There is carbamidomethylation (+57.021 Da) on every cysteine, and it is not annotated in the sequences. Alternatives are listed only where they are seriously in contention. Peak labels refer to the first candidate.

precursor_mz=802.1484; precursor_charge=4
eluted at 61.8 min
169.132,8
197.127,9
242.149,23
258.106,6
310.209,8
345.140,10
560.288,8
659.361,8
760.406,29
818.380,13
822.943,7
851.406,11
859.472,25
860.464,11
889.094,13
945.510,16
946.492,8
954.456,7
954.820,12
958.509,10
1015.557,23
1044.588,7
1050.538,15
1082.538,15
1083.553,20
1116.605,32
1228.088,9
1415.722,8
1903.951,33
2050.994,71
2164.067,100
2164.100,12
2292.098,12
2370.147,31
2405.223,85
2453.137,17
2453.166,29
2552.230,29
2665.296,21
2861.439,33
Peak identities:
m/z 258.106: b(3)
m/z 310.209: internal PVL
m/z 345.140: b(4)
m/z 560.288: y(4)
m/z 659.361: y(5)
m/z 760.406: y(6)
m/z 818.380: y(22)^3
m/z 851.406: y(23)^3
m/z 859.472: y(7)
m/z 889.094: y(24)^3
m/z 958.509: y(18)^2
m/z 1015.557: y(9)
m/z 1116.605: y(10)
m/z 1415.722: y(14)
m/z 2453.166: y(22)
m/z 2552.230: y(23)
m/z 2665.296: y(24)
m/z 2861.439: y(26)
Candidates:
#1 AGESPVLVYDCVHSYLGNGATGVVTVHTFR	fairly high, 90%
Modified residues: only the fixed ones
Chemical formula: C142H217N39O44S
Intensity explained: 38%
Cleavages seen: 13 of 29
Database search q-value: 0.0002
Observed mass: 3204.564 Da
Stretches of unproven order: A1-E3, P5-V6, Y9-V12, H13-L16, G17-A20, G22-V23, H27-R30
Probably co-isolated: LQIM(ox)CVIEDDKVSIDLLQEK, charge 3, m/z 802.42; its peaks: b(2) 242.149, y(9) 1044.588, y(16) 1903.951, y(17) 2050.994, y(18) 2164.067

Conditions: Material from Drosophila melanogaster was analysed. Conditions of this sample: strain: S2 cells; material: nuclear extract; extract: immunoprecipitation eluate. The proteins underwent trypsin digestion. Acquisition was done on Orbitrap Fusion Lumos.